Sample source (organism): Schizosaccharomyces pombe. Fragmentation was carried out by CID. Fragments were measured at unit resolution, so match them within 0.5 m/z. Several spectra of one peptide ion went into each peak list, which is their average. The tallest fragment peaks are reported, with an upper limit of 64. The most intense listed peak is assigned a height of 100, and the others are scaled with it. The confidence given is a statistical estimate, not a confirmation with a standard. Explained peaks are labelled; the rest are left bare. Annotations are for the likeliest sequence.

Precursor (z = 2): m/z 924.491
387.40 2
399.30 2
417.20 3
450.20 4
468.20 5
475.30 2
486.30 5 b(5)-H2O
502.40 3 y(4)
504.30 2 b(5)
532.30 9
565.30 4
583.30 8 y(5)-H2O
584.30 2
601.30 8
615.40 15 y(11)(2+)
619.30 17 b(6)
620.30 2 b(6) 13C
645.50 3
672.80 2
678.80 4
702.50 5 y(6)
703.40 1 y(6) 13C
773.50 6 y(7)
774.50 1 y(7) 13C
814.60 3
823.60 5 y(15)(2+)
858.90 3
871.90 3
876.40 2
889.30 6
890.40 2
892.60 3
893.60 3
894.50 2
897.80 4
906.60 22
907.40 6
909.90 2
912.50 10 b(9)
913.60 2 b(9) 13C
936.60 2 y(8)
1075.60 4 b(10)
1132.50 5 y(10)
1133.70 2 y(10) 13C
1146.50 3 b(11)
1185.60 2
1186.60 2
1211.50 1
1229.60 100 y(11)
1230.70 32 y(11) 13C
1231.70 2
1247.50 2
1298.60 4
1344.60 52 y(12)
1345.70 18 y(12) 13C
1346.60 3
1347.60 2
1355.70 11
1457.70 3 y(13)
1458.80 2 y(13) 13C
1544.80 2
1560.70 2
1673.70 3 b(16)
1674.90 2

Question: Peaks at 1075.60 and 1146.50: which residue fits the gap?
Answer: The residue matching the gap of 70.90 is alanine (A), residue mass 71.04.

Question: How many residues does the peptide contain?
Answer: Residues: 17.

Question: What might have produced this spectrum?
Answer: TTTSIDPPVYATVDVIR (very high)

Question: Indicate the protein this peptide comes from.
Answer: Putative hydro-lyase C5H10.01 (SPAC5H10.01, Q09674), residues 2 to 18.